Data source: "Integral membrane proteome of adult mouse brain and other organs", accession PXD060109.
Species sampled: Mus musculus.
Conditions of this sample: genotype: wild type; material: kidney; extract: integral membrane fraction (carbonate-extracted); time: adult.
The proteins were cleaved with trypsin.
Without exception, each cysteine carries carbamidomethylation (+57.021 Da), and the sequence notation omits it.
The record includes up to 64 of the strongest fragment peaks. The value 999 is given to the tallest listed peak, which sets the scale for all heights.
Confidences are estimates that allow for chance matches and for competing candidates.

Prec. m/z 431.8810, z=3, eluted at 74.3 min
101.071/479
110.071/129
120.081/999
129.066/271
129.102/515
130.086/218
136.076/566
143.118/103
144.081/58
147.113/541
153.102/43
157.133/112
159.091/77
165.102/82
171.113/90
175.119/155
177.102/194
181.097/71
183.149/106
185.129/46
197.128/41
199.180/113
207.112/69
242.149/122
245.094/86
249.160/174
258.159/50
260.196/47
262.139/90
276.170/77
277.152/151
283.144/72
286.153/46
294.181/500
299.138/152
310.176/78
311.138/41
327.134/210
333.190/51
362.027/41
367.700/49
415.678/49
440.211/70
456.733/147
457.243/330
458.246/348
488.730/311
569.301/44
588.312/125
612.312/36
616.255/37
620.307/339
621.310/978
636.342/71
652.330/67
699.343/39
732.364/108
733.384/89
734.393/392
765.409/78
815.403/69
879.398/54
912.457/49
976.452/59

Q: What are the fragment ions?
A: {"147.113": "y1", "262.139": "y2", "569.301": "y5", "732.364": "y6", "879.398": "y7", "976.452": "y8", "488.730": "y8++", "171.113": "b2", "129.102": "y1-H2O", "130.086": "y1-NH3", "815.403": "y7-CH4SO", "912.457": "y8-CH4SO", "456.733": "y8-CH4SO++", "153.102": "b2-H2O", "143.118": "a2", "616.255": "int PM(ox)YAH", "110.071": "imm(H)", "120.081": "imm(F)", "136.076": "imm(Y)"}

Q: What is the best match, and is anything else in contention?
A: LGFPM(ox)YAHVDK
ID confidence: high

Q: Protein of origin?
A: Glycine N-acyltransferase-like protein Keg1 (Keg1, Q9DCY0), residues 256 to 266.

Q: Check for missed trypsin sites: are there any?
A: No missed cleavages.